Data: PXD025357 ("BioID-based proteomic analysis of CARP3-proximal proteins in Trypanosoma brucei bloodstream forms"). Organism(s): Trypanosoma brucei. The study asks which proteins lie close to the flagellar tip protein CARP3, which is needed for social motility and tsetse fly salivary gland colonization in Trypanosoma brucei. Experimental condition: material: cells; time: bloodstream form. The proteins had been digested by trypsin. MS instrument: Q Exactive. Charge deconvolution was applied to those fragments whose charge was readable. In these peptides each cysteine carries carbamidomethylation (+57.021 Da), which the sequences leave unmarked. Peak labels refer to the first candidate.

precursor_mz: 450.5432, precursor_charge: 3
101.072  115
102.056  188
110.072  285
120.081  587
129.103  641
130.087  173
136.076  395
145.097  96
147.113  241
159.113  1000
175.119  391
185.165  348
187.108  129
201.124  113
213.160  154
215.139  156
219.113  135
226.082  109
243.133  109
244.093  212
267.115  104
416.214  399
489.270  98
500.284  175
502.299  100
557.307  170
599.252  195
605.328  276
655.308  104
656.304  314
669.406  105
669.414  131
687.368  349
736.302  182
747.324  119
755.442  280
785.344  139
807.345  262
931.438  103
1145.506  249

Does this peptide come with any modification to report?
Modifications to report: none.

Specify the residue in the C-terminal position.
K, that is, lysine.

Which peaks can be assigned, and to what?
147.113: y1 +K, 599.252: y4 +YCE, 736.302: y5 +H, 807.345: y6 +A, 187.108: b2 +SV, 129.103: y1-H2O, 130.087: y1-NH3, 1145.506: y9-H2O, 159.113: a2, 102.056: immonium E, 110.072: immonium H, 136.076: immonium Y

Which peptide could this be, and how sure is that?
SVENIAHYCEK
Confidence: 99%
Other candidates: nothing close

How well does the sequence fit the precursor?
Calculated m/z 450.5433 implies an error of -0.3 ppm.